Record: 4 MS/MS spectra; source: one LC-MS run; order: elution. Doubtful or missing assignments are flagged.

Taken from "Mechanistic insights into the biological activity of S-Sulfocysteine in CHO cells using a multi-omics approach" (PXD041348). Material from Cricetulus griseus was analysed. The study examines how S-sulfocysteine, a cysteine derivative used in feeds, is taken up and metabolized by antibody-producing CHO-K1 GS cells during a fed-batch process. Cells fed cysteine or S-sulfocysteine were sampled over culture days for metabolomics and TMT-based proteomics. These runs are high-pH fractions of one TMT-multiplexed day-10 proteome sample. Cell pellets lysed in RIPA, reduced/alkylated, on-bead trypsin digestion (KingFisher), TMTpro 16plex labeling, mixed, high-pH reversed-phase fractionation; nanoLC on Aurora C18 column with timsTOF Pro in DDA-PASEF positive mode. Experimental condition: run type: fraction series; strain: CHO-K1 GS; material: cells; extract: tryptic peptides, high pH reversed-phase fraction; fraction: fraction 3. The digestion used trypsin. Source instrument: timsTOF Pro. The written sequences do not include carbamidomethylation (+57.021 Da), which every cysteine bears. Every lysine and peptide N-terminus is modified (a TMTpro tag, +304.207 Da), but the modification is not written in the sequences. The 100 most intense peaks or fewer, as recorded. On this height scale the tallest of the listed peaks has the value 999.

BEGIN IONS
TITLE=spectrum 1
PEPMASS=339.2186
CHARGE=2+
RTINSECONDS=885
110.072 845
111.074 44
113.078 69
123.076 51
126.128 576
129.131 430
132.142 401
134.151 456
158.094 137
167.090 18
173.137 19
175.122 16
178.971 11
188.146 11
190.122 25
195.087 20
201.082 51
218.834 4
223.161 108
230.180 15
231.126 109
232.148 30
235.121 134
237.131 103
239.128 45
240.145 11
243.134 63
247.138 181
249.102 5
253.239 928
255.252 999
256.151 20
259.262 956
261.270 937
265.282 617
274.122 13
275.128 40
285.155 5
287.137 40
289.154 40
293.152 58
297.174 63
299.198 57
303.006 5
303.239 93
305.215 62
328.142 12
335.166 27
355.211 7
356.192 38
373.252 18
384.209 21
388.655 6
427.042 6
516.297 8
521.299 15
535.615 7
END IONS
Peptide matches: unknown

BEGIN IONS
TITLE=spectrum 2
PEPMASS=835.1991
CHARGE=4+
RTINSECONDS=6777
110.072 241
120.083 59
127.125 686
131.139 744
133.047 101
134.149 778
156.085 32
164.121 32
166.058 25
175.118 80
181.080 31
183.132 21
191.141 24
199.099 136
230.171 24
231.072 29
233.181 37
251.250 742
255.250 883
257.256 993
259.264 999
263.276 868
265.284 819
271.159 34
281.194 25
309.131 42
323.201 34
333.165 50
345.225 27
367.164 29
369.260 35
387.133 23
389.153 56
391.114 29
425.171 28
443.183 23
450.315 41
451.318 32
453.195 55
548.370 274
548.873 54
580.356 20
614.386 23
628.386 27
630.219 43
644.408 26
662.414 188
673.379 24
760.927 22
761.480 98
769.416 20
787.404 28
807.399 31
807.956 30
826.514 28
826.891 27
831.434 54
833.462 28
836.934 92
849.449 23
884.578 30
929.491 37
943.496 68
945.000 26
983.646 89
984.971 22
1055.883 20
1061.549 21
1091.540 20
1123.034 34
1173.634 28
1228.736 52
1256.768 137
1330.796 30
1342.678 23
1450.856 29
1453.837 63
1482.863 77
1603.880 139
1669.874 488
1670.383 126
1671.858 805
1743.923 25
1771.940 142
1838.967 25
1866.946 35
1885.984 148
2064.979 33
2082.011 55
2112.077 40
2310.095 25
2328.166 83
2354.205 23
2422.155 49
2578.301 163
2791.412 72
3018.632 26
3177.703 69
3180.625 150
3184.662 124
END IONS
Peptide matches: no reliable match
A peptide near this m/z would explain some peaks: KFVLCPECENPETDLHVNPK (4+), giving y1 451.318, y2 548.370, y3 662.414, y4 761.480, b5 1256.768, b7 1482.863, b9 1771.940, b10 1885.984, b12 2112.077, b16 2578.301, b18 2791.412

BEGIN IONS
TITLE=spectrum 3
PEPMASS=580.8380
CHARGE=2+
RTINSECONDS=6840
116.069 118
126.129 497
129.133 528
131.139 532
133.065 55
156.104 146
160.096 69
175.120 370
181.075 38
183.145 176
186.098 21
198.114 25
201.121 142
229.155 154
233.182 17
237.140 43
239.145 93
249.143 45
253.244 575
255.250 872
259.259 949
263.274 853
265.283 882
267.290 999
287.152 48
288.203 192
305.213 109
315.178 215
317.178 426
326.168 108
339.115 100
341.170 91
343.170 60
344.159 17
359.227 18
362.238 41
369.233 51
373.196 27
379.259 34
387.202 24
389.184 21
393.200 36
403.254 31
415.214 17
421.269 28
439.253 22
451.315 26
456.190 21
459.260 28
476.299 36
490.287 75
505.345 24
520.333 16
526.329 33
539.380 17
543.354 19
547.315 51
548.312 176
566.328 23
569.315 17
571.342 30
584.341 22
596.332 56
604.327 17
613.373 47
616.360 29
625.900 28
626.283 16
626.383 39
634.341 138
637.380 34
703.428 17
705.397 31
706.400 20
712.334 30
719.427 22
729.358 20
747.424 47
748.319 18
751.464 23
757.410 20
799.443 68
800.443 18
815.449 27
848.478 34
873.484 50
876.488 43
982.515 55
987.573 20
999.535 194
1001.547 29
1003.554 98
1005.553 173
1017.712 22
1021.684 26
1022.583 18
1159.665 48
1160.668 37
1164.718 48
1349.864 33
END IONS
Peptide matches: no peptide assigned

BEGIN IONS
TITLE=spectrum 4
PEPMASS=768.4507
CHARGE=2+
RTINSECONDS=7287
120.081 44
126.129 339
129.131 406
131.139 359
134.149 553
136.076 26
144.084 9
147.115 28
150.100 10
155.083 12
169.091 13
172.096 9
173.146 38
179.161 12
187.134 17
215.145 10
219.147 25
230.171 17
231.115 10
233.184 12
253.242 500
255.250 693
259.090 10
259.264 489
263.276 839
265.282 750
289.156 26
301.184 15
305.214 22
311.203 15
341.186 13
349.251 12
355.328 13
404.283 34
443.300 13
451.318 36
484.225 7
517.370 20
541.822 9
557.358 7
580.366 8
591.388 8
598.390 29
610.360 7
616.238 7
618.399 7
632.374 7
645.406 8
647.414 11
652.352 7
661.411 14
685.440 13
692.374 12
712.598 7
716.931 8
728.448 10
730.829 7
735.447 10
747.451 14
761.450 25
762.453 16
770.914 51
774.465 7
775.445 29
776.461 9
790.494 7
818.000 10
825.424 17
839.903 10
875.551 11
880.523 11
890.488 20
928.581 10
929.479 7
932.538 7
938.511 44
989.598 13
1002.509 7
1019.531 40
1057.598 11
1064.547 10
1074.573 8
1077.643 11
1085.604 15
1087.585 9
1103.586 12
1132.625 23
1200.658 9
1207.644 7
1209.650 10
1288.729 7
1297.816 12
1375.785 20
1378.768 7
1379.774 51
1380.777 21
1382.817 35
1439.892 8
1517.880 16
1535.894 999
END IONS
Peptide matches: no confident match